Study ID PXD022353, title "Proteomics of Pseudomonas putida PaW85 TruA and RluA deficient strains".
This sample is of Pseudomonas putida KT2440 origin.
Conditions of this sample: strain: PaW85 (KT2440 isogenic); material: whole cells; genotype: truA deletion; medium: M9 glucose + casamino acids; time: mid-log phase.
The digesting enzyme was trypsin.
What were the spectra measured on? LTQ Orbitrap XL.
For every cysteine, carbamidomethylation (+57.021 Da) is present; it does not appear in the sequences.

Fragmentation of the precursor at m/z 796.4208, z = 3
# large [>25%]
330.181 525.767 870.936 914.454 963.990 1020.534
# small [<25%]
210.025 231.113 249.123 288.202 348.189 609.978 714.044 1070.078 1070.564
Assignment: FTVLVSPHVNKDARDQYEIR (0.90)
Chemical formula: C106H167N31O32
Monoisotopic mass: 2386.2393 Da
Explained intensity: 93%
Bond coverage: 7 of 19
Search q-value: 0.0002
Peak identities:
b2-H2O	231.113
b2	249.123
y2	288.202
b3-H2O	330.181
b3	348.189
y8++	525.767
y14++	870.936
y15++	914.454
y16++	963.990
y17++	1020.534
y18++	1070.078